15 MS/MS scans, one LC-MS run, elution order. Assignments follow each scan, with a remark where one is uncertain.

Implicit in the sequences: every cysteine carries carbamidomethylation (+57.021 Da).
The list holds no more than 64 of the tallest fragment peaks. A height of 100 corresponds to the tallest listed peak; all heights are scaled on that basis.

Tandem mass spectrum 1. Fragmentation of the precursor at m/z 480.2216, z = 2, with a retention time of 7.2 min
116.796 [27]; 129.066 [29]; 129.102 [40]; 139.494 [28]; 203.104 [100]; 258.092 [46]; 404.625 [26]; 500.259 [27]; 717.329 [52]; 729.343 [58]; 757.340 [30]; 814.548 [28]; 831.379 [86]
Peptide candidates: {"GANTRPCPS": "99%"}
Theoretical neutral mass: 958.4291 Da
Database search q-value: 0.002
Protein match: Basement membrane-specific heparan sulfate proteoglycan core protein (HSPG2, P98160)
Residues the ladder does not order: G1-A2, T4-R5, P6-C7, P8-S9
Peak identities: 203.10 [y2], 717.33 [y6], 831.38 [y7], 129.07 [b2], 500.26 [b5], 757.34 [b7], 729.34 [a7], 258.09 [int PC]

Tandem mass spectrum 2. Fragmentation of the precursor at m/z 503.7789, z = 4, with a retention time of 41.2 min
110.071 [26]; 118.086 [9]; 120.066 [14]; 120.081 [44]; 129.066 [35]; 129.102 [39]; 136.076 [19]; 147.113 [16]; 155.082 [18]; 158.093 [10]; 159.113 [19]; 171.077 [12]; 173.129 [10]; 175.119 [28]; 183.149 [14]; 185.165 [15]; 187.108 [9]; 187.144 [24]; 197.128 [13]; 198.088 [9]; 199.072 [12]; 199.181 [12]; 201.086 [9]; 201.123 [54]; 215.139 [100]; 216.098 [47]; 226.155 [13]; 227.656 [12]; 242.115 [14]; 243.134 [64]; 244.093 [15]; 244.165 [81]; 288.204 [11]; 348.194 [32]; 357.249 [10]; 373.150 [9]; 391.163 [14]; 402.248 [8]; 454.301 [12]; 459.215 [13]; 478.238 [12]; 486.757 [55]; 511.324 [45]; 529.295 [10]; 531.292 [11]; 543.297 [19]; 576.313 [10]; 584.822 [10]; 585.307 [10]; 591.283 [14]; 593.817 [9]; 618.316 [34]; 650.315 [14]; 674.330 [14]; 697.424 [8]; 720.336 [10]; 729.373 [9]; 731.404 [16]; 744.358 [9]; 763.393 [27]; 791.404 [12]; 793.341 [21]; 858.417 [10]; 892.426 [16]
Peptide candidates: {"KLHIN[Deamidated]HNNLTESVGPLPK": "35%", "KLHINHNN[Deamidated]LTESVGPLPK": "35%", "KLHINHN[Deamidated]NLTESVGPLPK": "25%"}
The site of the modification is ambiguous.
Protein match: Lumican (LUM, P51884)
Peak identities (best match): 147.11 [y1], 244.17 [y2], 357.25 [y3], 454.30 [y4], 227.66 [y4^2], 511.32 [y5], 697.42 [y7], 486.76 [b8^2], 543.30 [b9^2], 593.82 [b10^2], 129.10 [y1-18], 226.16 [y2-18], 478.24 [b8-17^2], 585.31 [b10-17^2], 110.07 [immonium H]

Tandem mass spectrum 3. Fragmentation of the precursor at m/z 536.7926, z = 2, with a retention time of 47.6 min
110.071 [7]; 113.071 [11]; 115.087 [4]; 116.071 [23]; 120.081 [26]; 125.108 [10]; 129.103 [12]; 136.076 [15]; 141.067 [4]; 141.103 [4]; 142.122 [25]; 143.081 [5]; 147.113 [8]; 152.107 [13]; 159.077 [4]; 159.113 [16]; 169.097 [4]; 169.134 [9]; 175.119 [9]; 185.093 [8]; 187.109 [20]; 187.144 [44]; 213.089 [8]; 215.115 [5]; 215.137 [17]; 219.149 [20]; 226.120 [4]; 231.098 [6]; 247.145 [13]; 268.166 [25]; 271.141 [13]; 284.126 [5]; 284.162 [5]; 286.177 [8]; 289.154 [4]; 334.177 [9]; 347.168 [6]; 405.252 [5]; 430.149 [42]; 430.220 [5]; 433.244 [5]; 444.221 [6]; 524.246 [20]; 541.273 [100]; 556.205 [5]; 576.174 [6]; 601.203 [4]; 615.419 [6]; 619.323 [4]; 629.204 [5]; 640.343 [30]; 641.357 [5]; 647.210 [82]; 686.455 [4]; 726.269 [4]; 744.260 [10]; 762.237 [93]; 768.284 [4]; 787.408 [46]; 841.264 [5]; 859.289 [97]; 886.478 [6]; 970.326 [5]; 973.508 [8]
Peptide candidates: {"VSVFVPPRDG": "99%"}
Theoretical neutral mass: 1071.5713 Da
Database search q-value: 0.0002
Residues the ladder does not order: R8-G10
Peak identities: 347.17 [y3], 444.22 [y4], 541.27 [y5], 271.14 [y5^2], 640.34 [y6], 787.41 [y7], 886.48 [y8], 973.51 [y9], 187.11 [b2], 286.18 [b3], 433.24 [b4], 524.25 [y5-17], 169.10 [b2-18], 268.17 [b3-18], 159.11 [a2], 405.25 [a4], 334.18 [int SVF], 120.08 [immonium F]

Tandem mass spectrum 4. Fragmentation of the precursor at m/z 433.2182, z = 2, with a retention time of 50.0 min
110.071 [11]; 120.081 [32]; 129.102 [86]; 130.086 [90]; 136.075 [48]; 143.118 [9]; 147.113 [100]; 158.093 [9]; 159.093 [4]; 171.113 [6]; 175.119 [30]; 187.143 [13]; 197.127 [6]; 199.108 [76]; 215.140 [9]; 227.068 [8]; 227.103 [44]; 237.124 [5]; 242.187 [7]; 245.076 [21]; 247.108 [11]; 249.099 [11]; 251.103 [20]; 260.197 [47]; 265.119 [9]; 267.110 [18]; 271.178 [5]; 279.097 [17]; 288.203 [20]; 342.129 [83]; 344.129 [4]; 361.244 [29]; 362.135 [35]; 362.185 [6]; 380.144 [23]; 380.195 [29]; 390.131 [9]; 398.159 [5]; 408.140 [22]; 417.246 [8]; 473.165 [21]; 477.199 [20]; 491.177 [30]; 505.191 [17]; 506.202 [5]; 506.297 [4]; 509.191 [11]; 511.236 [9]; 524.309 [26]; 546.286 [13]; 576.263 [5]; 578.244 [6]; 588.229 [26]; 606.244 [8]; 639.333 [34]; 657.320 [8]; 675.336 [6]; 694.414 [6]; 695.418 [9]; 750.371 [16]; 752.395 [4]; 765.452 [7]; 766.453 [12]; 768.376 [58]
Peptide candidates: {"PEDYTLK": "99%"}
Theoretical neutral mass: 864.4229 Da
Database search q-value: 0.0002
Protein match: Cathepsin D (CTSD, P07339)
Residues the ladder does not order: none
Peak identities: 147.11 [y1], 260.20 [y2], 361.24 [y3], 524.31 [y4], 639.33 [y5], 768.38 [y6], 227.10 [b2], 342.13 [b3], 505.19 [b4], 606.24 [b5], 129.10 [y1-18], 130.09 [y1-17], 242.19 [y2-18], 506.30 [y4-18], 750.37 [y6-18], 588.23 [b5-18], 199.11 [a2], 477.20 [a4], 578.24 [a5], 187.14 [int TL-28], 197.13 [int TL-18], 215.14 [int TL], 227.07 [int ED-18], 237.12 [int YT-28], 245.08 [int ED], 247.11 [int YT-18], 251.10 [int DY-28], 265.12 [int YT], 279.10 [int DY], 362.14 [int DYT-18], 380.14 [int DYT], 390.13 [int EDY-18], 408.14 [int EDY], 509.19 [int EDYT], 136.08 [immonium Y]

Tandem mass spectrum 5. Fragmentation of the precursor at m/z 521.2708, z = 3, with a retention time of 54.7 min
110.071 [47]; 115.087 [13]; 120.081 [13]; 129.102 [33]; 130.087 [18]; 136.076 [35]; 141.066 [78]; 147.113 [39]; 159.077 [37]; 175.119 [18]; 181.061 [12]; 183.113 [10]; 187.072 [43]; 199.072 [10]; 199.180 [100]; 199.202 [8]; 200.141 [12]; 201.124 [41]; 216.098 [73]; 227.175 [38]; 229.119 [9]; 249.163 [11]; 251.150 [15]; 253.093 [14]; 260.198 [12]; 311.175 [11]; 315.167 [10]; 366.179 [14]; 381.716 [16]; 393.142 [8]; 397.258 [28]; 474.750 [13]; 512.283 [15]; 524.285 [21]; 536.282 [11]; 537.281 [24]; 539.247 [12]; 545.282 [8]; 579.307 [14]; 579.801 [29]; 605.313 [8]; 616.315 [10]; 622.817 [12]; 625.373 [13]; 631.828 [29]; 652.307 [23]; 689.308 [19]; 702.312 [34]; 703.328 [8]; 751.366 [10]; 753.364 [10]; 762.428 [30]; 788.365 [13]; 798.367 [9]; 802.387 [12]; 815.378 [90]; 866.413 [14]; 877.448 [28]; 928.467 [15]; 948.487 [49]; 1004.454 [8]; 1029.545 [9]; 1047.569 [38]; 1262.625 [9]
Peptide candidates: {"AN[Deamidated]LSQVADHLDHIK": "90%"}
Theoretical neutral mass: 1560.7896 Da
Protein match: Dipeptidase 1 (DPEP1, P16444)
Residues the ladder does not order: A1-N2, S4-Q5
Peak identities: 147.11 [y1], 260.20 [y2], 397.26 [y3], 512.28 [y4], 625.37 [y5], 762.43 [y6], 381.72 [y6^2], 877.45 [y7], 948.49 [y8], 474.75 [y8^2], 1047.57 [y9], 524.29 [y9^2], 631.83 [y11^2], 187.07 [b2], 129.10 [y1-18], 130.09 [y1-17], 1029.55 [y9-18], 579.31 [y10-18^2], 579.80 [y10-17^2], 622.82 [y11-18^2], 159.08 [a2], 315.17 [int SQV], 366.18 [int DHL], 110.07 [immonium H]

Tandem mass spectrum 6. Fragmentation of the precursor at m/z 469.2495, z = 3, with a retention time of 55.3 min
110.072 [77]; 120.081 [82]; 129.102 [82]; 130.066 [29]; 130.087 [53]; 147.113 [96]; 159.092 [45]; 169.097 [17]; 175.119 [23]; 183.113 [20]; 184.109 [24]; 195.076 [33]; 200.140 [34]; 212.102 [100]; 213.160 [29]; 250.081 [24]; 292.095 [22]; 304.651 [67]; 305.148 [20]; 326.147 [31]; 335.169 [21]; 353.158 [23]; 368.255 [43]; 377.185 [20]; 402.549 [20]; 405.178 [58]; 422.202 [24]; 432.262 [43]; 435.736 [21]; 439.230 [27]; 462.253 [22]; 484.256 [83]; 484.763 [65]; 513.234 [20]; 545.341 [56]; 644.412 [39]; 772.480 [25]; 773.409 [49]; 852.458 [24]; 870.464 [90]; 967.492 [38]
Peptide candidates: {"NPNLPPET[Dehydrated]VDSLK": "50%", "NPNLPPE[Dehydrated]TVDSLK": "35%"}
The site of the modification is ambiguous.
Protein match: Apolipoprotein D (APOD, P05090)
Peak identities (best match): 147.11 [y1], 462.25 [y4], 773.41 [y7], 870.46 [y8], 435.74 [y8^2], 967.49 [y9], 484.26 [y9^2], 212.10 [b2], 326.15 [b3], 439.23 [b4], 129.10 [y1-18], 130.09 [y1-17], 852.46 [y8-18], 195.08 [b2-17], 422.20 [b4-17], 184.11 [a2], 183.11 [int T[Dehydrated]V]

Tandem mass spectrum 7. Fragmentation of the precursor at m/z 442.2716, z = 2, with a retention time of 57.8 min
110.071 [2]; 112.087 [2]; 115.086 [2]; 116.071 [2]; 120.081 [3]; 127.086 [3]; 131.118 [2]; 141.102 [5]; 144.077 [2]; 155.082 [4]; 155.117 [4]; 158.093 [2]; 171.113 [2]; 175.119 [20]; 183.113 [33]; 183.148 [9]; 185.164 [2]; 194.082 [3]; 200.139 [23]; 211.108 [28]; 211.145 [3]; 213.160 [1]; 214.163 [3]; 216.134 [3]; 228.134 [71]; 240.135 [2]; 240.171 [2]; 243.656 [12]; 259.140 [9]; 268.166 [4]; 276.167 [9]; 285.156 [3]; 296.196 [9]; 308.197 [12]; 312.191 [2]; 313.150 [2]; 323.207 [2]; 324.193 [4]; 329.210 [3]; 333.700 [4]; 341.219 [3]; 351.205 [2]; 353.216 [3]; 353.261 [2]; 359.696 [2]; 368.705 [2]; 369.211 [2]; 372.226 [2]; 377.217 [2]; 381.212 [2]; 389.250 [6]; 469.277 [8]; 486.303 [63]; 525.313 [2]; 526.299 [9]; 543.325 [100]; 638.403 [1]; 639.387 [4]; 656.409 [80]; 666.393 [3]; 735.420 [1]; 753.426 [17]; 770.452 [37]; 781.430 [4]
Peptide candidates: {"LNLGPITR": "99%"}
Theoretical neutral mass: 882.5287 Da
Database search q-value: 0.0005
Protein match: Uromodulin (UMOD, P07911)
Residues the ladder does not order: none
Peak identities: 175.12 [y1], 276.17 [y2], 389.25 [y3], 486.30 [y4], 243.66 [y4^2], 543.33 [y5], 656.41 [y6], 770.45 [y7], 228.13 [b2], 341.22 [b3], 158.09 [y1-17], 259.14 [y2-17], 372.23 [y3-17], 469.28 [y4-17], 525.31 [y5-18], 526.30 [y5-17], 638.40 [y6-18], 639.39 [y6-17], 753.43 [y7-17], 377.22 [y7-17^2], 211.11 [b2-17], 323.21 [b3-18], 324.19 [b3-17], 381.21 [b4-17], 200.14 [a2], 127.09 [int GP-28], 155.08 [int GP], 171.11 [int LG], 183.15 [int PI-28], 211.15 [int PI], 268.17 [int LGP], 285.16 [int NLG], 312.19 [int PIT], 369.21 [int GPIT], 112.09 [immonium R-17]

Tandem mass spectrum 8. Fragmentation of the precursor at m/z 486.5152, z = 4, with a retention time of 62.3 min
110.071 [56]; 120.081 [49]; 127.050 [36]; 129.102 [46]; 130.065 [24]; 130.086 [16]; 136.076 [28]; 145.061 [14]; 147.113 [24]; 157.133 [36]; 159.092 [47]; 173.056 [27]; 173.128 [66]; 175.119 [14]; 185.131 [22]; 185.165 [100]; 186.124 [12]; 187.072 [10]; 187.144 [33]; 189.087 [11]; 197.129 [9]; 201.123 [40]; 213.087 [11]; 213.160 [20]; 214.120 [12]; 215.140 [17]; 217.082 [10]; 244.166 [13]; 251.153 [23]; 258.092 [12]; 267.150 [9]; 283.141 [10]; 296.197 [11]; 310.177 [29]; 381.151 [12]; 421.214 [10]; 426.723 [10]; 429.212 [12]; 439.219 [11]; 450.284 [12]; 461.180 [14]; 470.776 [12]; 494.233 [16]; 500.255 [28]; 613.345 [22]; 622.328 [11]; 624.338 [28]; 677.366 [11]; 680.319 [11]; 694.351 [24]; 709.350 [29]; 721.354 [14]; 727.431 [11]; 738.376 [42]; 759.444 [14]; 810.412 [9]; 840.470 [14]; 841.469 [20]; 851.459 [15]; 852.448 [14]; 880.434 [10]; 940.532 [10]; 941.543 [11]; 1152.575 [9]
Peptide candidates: {"VLTVLHQDWLNGKEYK": "99%"}
Theoretical neutral mass: 1942.0312 Da
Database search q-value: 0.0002
Residues the ladder does not order: V1-L2, T3-L5, H6-Q7, D8-W9, G12-K13
Peak identities: 147.11 [y1], 310.18 [y2], 439.22 [y3], 624.34 [y5], 738.38 [y6], 851.46 [y7], 1152.58 [y9], 709.35 [y11^2], 213.16 [b2], 129.10 [y1-18], 130.09 [y1-17], 421.21 [y3-18], 721.35 [y6-17], 296.20 [b3-18], 185.17 [a2], 381.15 [int HQD], 429.21 [int NGKE], 494.23 [int LHQD], 110.07 [immonium H], 136.08 [immonium Y], 159.09 [immonium W]

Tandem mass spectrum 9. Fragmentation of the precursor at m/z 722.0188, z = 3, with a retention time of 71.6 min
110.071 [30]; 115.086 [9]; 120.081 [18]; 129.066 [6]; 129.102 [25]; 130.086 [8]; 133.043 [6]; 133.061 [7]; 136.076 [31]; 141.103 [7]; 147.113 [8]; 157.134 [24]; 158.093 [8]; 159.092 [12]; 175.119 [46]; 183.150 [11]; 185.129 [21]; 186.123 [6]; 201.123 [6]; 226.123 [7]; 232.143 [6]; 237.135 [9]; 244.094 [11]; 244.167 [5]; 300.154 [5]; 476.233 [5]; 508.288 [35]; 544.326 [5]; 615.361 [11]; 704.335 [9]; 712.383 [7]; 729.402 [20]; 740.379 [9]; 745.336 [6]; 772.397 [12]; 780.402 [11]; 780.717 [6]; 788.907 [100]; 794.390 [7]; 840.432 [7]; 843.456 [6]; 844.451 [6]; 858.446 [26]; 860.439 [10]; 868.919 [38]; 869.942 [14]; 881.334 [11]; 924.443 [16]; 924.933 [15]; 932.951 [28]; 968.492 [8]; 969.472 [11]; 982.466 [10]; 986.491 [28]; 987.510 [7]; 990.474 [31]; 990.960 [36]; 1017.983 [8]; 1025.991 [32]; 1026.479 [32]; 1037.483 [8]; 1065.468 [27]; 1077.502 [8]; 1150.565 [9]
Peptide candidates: unidentified

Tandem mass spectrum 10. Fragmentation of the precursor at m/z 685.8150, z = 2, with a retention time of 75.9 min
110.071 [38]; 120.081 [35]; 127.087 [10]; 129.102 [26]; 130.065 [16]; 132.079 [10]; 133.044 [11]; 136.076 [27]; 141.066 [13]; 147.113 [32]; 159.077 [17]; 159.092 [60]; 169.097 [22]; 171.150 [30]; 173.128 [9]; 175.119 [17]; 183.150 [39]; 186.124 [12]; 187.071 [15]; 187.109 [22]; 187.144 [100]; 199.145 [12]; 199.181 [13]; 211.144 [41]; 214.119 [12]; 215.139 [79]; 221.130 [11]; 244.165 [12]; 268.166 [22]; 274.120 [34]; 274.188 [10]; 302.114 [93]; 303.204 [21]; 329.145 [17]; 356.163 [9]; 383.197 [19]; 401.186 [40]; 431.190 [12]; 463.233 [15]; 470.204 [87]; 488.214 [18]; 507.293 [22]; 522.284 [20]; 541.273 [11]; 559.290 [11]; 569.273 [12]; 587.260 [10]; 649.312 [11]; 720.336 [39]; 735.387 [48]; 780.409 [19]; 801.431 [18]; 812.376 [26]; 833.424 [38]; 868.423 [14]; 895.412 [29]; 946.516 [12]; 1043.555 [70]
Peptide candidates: {"VNDFCPMGFGVK": "90%"}
Theoretical neutral mass: 1369.6159 Da
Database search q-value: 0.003
Protein match: Biglycan (BGN, P21810)
Residues the ladder does not order: V1-N2, P6-M7, G8-F9, G10-V11
Peak identities: 147.11 [y1], 303.20 [y3], 507.29 [y5], 735.39 [y7], 895.41 [y8], 214.12 [b2], 329.15 [b3], 129.10 [y1-18], 186.12 [a2], 120.08 [immonium F], 133.04 [immonium C(cam)]

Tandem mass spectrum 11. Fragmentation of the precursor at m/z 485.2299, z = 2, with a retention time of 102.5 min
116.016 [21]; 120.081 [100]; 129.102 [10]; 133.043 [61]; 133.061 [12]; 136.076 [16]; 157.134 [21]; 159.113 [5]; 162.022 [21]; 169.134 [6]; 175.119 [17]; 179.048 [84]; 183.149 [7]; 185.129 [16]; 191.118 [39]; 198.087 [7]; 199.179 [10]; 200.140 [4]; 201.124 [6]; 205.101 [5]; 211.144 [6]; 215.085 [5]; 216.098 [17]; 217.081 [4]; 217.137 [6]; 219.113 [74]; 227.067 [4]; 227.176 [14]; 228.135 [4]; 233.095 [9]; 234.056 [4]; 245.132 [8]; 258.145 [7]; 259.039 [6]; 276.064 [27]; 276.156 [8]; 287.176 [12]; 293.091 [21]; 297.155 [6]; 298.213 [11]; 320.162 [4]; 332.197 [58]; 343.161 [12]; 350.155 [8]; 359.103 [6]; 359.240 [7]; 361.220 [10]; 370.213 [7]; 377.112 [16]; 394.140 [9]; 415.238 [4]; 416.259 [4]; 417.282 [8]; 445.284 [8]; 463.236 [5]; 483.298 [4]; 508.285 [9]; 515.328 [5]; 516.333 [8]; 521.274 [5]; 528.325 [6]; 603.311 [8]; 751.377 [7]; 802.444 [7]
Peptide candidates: {"FALLMTNC": "99%"}
Theoretical neutral mass: 968.4460 Da
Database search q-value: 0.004
Protein match: Uromodulin (UMOD, P07911)
Residues the ladder does not order: F1-A2
Peak identities: 179.05 [y1], 293.09 [y2], 394.14 [y3], 219.11 [b2], 332.20 [b3], 445.28 [b4], 276.06 [y2-17], 377.11 [y3-17], 191.12 [a2], 157.13 [int AL-28], 185.13 [int AL], 198.09 [int TN-18], 199.18 [int LL-28], 205.10 [int MT-28], 215.09 [int MT-18], 216.10 [int TN], 217.14 [int LM-28], 227.18 [int LL], 233.10 [int MT], 245.13 [int LM], 298.21 [int ALL], 120.08 [immonium F], 133.04 [immonium C(cam)]

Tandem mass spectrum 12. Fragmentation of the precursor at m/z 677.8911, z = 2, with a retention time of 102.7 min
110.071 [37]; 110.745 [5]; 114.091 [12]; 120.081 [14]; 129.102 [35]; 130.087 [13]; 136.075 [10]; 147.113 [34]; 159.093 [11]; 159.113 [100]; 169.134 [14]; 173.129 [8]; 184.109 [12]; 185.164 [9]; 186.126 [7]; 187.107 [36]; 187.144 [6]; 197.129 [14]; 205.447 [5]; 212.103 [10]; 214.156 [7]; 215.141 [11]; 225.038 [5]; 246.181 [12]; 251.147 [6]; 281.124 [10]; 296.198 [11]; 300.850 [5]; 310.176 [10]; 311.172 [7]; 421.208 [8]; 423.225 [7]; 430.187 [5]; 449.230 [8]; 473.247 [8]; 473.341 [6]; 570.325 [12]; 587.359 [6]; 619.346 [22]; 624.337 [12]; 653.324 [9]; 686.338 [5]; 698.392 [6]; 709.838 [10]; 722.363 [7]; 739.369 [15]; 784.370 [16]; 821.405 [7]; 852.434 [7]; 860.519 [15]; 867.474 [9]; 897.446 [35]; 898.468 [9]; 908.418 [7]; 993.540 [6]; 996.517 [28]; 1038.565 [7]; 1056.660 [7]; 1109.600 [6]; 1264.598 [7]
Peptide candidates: {"QT[Dehydrated]SPVSAMLVLVK": "50%", "QTS[Dehydrated]PVSAMLVLVK": "40%"}
The site of the modification is ambiguous.
Protein match: EGF-containing fibulin-like extracellular matrix protein 1 (EFEMP1, Q12805)
Peak identities (best match): 147.11 [y1], 246.18 [y2], 860.52 [y8], 1056.66 [y10], 212.10 [b2], 653.32 [b7], 784.37 [b8], 897.45 [b9], 996.52 [b10], 1109.60 [b11], 129.10 [y1-18], 130.09 [y1-17], 281.12 [b3-18], 184.11 [a2]

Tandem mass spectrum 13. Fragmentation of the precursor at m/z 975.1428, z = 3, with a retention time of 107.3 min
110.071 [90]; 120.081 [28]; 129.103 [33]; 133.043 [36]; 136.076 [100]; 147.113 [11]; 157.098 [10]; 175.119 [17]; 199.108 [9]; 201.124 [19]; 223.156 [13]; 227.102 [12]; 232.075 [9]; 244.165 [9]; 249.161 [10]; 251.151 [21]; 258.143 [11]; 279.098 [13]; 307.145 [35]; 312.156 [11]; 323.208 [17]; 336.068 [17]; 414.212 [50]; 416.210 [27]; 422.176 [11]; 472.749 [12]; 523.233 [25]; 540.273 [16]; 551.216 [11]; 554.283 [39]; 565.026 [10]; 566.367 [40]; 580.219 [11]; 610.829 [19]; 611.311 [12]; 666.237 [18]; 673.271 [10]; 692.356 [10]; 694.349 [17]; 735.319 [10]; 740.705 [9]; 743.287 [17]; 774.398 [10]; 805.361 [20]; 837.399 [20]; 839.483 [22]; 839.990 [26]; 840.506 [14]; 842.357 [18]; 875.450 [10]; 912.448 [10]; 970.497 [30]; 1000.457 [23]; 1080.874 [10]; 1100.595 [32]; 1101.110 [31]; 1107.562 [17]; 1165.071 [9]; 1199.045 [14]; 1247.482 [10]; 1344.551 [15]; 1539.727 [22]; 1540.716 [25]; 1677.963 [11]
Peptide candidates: {"LYHITDQVHLYPIDDVYTGMCLQK with an M+1 precursor": "90%"}
Theoretical neutral mass: 2921.4092 Da
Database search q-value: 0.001
Protein match: N-acetyllactosaminide beta-1,3-N-acetylglucosaminyltransferase 2 (B3GNT2, Q9NY97)
Residues the ladder does not order: L1-H3, I4-V8, P12-D15, T18-Q23
Peak identities: 147.11 [y1], 837.40 [y7], 1000.46 [y8], 1539.73 [y13], 414.21 [b3], 970.50 [b8], 1107.56 [b9], 554.28 [b9^2], 610.83 [b10^2], 692.36 [b11^2], 912.45 [b15^2], 129.10 [y1-18], 258.14 [y2-17], 249.16 [a2], 110.07 [immonium H], 133.04 [immonium C(cam)], 136.08 [immonium Y]

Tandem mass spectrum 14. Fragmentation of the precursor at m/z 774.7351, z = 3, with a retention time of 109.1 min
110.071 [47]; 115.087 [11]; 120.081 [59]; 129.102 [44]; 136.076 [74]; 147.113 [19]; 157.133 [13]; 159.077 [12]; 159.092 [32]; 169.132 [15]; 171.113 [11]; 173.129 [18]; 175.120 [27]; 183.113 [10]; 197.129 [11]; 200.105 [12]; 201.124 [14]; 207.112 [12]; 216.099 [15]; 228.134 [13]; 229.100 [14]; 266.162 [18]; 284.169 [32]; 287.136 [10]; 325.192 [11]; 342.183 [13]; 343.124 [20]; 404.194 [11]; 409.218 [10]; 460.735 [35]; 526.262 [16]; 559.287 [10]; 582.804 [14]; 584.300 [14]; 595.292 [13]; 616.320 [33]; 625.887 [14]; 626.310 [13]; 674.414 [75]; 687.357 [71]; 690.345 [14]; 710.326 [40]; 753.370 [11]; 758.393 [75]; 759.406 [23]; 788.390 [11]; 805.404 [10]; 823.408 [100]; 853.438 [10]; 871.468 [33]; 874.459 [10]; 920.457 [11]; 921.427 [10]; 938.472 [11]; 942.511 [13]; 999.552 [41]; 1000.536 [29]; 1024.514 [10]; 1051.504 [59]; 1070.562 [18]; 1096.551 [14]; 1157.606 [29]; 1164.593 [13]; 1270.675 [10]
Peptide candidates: {"LASHWDLPMLSAGALAAGFQHK with an M+1 precursor": "99%"}
Theoretical neutral mass: 2320.1787 Da
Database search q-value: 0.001
Protein match: Atrial natriuretic peptide receptor 3 (NPR3, P17342)
Residues the ladder does not order: L1-H4, G18-Q20
Peak identities: 147.11 [y1], 284.17 [y2], 616.32 [y5], 687.36 [y6], 758.39 [y7], 871.47 [y8], 942.51 [y9], 999.55 [y10], 1070.56 [y11], 1157.61 [y12], 1270.68 [y13], 409.22 [b4], 595.29 [b5], 710.33 [b6], 823.41 [b7], 920.46 [b8], 460.74 [b8^2], 1051.50 [b9], 526.26 [b9^2], 1164.59 [b10], 582.80 [b10^2], 626.31 [b11^2], 690.35 [b13^2], 853.44 [b17^2], 129.10 [y1-18], 266.16 [y2-18], 805.40 [b7-18], 157.13 [a2], 159.08 [int AS], 173.13 [int LS-28], 183.11 [int LS-18], 200.11 [int AGA], 201.12 [int LS], 216.10 [int SAG], 229.10 [int PM], 287.14 [int SAGA], 342.18 [int LPM], 404.19 [int AGFQ], 110.07 [immonium H], 120.08 [immonium F], 159.09 [immonium W]

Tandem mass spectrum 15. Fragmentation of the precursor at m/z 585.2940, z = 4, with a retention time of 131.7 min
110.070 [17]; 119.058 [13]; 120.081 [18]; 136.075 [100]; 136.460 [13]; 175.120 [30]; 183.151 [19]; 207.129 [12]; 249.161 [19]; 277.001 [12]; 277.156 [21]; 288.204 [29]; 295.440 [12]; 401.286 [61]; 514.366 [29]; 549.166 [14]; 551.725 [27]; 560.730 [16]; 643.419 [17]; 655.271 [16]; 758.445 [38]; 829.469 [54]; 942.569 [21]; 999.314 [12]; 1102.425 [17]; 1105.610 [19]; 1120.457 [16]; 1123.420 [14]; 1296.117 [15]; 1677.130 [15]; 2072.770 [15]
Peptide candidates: {"N[Deamidated]ETHATYSNTLYLADEIIIR": "85%", "NETHATYSN[Deamidated]TLYLADEIIIR": "5%"}
Theoretical neutral mass: 2337.1489 Da
Protein match: Uromodulin (UMOD, P07911)
Residues the ladder does not order: N1-T6, Y7-T10
Peak identities (best match): 175.12 [y1], 288.20 [y2], 401.29 [y3], 514.37 [y4], 643.42 [y5], 758.45 [y6], 829.47 [y7], 942.57 [y8], 1105.61 [y9], 655.27 [b6], 1120.46 [b10], 560.73 [b10^2], 1102.43 [b10-18], 551.73 [b10-18^2], 249.16 [int LY-28], 277.16 [int LY], 110.07 [immonium H], 136.08 [immonium Y]

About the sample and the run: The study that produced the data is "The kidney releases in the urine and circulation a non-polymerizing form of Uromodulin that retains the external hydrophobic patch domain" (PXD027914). The sample was prepared from Homo sapiens. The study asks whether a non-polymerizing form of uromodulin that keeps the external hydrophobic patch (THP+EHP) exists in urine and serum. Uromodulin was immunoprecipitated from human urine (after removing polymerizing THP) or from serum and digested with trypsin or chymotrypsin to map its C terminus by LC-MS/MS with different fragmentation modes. Sample details: material: urine; method: Orbitrap Exploris 480, FAIMS 3 compensation voltages, 180 min gradient. Digestion enzyme: trypsin. Fragmentation was done with HCD.